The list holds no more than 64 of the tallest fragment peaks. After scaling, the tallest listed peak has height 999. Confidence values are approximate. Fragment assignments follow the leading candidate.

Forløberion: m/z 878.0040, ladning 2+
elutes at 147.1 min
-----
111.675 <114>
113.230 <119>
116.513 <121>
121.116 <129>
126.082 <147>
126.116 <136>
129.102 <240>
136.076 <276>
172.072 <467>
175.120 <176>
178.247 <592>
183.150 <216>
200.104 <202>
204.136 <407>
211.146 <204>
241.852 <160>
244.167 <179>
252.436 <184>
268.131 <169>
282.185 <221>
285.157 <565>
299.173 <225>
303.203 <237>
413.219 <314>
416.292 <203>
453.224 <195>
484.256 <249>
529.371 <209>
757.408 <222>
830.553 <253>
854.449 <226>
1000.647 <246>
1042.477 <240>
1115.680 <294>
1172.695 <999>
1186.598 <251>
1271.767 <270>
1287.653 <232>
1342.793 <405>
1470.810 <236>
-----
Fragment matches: 204.136 = y2+ | 303.203 = y3+ | 416.292 = y4+ | 529.371 = y5+ | 830.553 = y8+ | 1000.647 = y10+ | 1115.680 = y11+ | 1172.695 = y12+ | 1271.767 = y13+ | 1342.793 = y14+ | 172.072 = b2+ | 285.157 = b3+ | 413.219 = b4+ | 484.256 = b5+ | 129.102 = y1-H2O+ | 268.131 = b3-NH3+ | 200.104 = int QA | 299.173 = int GIQ
Rank 1: NGIQAVGDGLTSLIIVGK - 99%
Mods: none
Chemical formula: C77H135N21O25
Error: -0.2 ppm
Explained intensity: 57%
Protein: Leucine aminopeptidase 1 (lap-1, P34629)
Organism: Caenorhabditis elegans
Neutral mass: 1753.993 Da

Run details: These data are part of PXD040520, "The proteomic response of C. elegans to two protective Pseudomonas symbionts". This sample is of Caenorhabditis elegans origin. About 1,500 worms per replicate were lysed with SDS/guanidinium buffer, sonicated with glass beads, reduced, alkylated and digested by SP3. Label-free DDA HCD nanoLC-MS/MS used a 2 h gradient on a 50 cm C18 column with an Orbitrap Fusion Lumos. Sample conditions: material: whole body; genotype: wild type; treatment: Pseudomonas lurida MYb11; time: 12 h post L4 (young adult); medium: peptone-free medium plates. Protein cleavage by trypsin. Mass spectrometer: Orbitrap Fusion Lumos. Fragmentation method: HCD.